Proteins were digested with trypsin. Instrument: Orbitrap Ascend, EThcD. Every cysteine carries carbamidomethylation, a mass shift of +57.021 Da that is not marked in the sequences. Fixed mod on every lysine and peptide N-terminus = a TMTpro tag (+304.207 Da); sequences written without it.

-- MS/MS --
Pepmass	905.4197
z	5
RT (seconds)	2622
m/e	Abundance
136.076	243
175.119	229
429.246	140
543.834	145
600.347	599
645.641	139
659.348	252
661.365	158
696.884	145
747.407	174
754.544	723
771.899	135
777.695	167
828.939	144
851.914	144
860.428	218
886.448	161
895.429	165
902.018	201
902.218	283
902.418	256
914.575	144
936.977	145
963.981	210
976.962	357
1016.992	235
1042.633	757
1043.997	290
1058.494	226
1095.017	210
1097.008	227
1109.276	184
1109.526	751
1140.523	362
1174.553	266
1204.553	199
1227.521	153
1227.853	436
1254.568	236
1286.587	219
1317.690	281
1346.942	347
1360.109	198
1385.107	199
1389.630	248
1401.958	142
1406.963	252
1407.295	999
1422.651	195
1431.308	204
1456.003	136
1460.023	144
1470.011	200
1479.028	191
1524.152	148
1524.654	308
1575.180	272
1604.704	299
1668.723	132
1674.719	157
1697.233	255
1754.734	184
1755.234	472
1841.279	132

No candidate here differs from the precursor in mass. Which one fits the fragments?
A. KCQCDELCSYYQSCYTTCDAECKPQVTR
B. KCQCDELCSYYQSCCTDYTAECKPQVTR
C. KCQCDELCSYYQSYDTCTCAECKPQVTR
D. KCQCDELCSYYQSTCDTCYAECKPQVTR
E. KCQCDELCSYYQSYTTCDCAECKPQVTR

Which one? B, KCQCDELCSYYQSCCTDYTAECKPQVTR.

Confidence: very high
Assignments: 136.076 imm(Y) | 175.119 y_1 | 600.347 y_5 | 659.348 c_5^2+ | 661.365 y_8^2+ | 696.884 y_9^2+ | 747.407 y_10^2+ | 754.544 c_1 | 771.899 b_7^2+ | 828.939 y_11^2+ | 851.914 b_8^2+ | 860.428 c_8^2+ | 886.448 y_12^2+ | 895.429 b_9^2+ | 902.018 prec-17^5+ | 902.218 prec-17^5+ isotope | 902.418 prec-17^5+ 2nd isotope | 914.575 c_2 | 936.977 y_13^2+ | 976.962 b_10^2+ | 1016.992 y_14^2+ | 1042.633 c_3 | 1058.494 b_11^2+ | 1097.008 y_15^2+ | 1140.523 y_16^2+ | 1174.553 c_13^2+ | 1204.553 y_17^2+ | 1254.568 c_14^2+ | 1317.690 c_5 | 1385.107 c_16^2+ | 1456.003 c_27^3+ | 1524.152 c_18^2+ | 1524.654 c_18^2+ isotope | 1674.719 c_21^2+ | 1754.734 c_22^2+ | 1755.234 c_22^2+ isotope